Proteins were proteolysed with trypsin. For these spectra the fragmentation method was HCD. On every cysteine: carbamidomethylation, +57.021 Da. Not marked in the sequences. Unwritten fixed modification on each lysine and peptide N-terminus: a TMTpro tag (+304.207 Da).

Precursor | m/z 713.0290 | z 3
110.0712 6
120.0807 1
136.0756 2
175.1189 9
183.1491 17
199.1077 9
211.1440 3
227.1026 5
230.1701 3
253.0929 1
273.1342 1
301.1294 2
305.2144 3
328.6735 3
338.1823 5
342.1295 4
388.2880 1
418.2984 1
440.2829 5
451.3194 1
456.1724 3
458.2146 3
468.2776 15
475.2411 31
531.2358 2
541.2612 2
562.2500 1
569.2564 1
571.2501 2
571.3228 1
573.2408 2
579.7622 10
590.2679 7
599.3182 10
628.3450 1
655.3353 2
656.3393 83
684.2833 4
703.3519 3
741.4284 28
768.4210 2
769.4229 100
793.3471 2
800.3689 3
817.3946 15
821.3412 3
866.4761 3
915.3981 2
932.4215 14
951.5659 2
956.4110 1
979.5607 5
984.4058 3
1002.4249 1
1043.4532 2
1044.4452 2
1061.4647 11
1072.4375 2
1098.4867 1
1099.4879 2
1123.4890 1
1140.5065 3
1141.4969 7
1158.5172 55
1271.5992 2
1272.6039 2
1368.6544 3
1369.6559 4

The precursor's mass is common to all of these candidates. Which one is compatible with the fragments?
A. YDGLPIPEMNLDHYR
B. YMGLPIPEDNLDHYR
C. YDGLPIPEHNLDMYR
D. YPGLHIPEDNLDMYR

B, which is YMGLPIPEDNLDHYR. Matched b and y ions stand at 7 for A, 19 for B, 3 for C and 3 for D.

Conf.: 99%
Annotated peaks:
110.0712  imm. H
136.0756  imm. Y
175.1189  y1
183.1491  internal-LP-CO
199.1077  internal-PE-CO
211.1440  internal-LP
227.1026  internal-PE
253.0929  internal-DH
273.1342  internal-HY-CO
301.1294  internal-HY
305.2144  cleaved tag
338.1823  y2
342.1295  internal-PED
440.2829  a1
456.1724  internal-PEDN
458.2146  y3-NH3
468.2776  b1
475.2411  y3
531.2358  y8^2+
569.2564  internal-PEDNL
571.2501  y9-NH3^2+
571.3228  a2
573.2408  y4-NH3
579.7622  y9^2+
590.2679  y4
599.3182  b2
628.3450  a3
656.3393  b3
684.2833  internal-PEDNLD
703.3519  y5
741.4284  a4
769.4229  b4
800.3689  y6-NH3
817.3946  y6
866.4761  b5
915.3981  y7-NH3
932.4215  y7
951.5659  a6
979.5607  b6
1043.4532  y8-H2O
1044.4452  y8-NH3
1061.4647  y8
1140.5065  y9-H2O
1141.4969  y9-NH3
1158.5172  y9
1271.5992  y10
1272.6039  y10 isotope
1368.6544  y11
1369.6559  y11 isotope